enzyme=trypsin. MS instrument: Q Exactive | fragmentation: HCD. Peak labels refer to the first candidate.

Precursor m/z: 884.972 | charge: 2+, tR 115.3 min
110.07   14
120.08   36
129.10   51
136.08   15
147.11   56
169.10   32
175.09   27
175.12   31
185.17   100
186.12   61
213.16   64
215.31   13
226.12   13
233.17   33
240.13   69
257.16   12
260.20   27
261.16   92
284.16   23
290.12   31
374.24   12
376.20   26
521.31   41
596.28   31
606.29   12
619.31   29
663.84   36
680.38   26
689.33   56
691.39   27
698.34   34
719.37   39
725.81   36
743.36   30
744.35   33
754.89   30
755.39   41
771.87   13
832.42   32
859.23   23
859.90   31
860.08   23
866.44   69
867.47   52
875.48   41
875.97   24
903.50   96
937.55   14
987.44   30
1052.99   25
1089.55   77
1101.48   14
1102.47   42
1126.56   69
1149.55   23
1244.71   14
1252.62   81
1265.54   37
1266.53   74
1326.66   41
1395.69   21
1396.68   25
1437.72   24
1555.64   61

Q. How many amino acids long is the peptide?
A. It contains 15 residues.

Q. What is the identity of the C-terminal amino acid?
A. It is lysine (K).

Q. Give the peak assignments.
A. y1 147.11; y3 374.24; y4 521.31; y8 903.50; y10 1089.55; y11 1252.62; y12 1437.72; y12 2+ 719.37; b2 261.16; b5 680.38; b7 866.44; b10 1149.55; b12 1395.69; b12 2+ 698.34; b13 2+ 754.89; y1-H2O 129.10; b12-H2O 2+ 689.33; a2 233.17; p-H2O 2+ 875.97; F immonium 120.08; Y immonium 136.08; b13 2+ iso1 755.39; b12 iso1 1396.68

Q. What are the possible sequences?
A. LFAK(cam)YGEPGEVFINK
Probability correct: 90%

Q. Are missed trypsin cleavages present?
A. No.

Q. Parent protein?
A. Splicing factor, proline- and glutamine-rich (SFPQ, P23246, Homo sapiens), residues 316 to 330; the same sequence is also encoded elsewhere (other genes: 7).

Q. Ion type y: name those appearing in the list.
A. y1, y3, y4, y8, y10, y11 and y12.